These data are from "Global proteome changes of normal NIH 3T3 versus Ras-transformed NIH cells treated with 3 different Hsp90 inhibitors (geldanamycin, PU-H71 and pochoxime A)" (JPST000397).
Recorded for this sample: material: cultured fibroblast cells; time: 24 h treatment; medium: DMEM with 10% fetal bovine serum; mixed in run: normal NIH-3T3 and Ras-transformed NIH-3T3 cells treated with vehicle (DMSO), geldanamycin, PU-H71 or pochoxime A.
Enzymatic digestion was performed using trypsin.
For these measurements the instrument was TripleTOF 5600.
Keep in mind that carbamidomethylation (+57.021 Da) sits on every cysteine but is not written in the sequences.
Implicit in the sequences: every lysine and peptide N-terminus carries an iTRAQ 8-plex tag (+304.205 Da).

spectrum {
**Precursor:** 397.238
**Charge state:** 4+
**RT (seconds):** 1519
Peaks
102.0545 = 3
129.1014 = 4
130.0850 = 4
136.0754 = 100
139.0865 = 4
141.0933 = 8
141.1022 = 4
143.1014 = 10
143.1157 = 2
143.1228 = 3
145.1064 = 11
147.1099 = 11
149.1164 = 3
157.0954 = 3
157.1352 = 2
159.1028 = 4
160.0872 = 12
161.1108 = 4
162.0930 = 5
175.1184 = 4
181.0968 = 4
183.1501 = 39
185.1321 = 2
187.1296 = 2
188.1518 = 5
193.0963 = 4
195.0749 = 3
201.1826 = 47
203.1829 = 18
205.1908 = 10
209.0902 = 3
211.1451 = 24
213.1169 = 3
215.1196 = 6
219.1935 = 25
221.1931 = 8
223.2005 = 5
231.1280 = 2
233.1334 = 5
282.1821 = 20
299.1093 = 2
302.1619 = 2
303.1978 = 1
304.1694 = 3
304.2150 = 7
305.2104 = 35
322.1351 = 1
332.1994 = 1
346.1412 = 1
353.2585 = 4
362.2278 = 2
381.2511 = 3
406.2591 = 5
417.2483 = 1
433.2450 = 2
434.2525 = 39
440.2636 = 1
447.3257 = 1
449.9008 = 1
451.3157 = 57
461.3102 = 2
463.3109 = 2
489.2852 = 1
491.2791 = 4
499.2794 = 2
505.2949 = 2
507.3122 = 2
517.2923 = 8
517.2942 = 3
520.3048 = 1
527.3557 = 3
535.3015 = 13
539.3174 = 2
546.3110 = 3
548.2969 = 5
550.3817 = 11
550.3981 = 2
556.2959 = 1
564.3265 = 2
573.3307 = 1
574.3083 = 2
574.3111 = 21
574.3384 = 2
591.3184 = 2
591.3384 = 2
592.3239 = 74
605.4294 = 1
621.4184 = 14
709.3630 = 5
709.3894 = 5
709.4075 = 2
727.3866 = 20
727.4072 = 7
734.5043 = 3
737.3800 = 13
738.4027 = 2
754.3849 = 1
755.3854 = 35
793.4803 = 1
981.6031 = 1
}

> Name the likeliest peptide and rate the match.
{"ETGYPLAVK": "99%"}

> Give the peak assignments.
451.3157 -> y1, 550.3817 -> y2, 621.4184 -> y3, 734.5043 -> y4, 434.2525 -> b1, 535.3015 -> b2, 592.3239 -> b3, 755.3854 -> b4, 517.2923 -> b2-H2O, 574.3111 -> b3-H2O, 737.3800 -> b4-H2O, 406.2591 -> a1, 507.3122 -> a2, 564.3265 -> a3, 727.3866 -> a4, 183.1501 -> internal PL-CO, 211.1451 -> internal PL, 282.1821 -> internal PLA, 102.0545 -> Imm-E, 136.0754 -> Imm-Y, 305.2104 -> whole tag

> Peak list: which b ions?
b1, b2, b3 and b4.

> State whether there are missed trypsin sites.
No.

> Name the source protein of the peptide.
Ubiquitin carboxyl-terminal hydrolase 5 (Usp5, P56399), residues 239 to 247.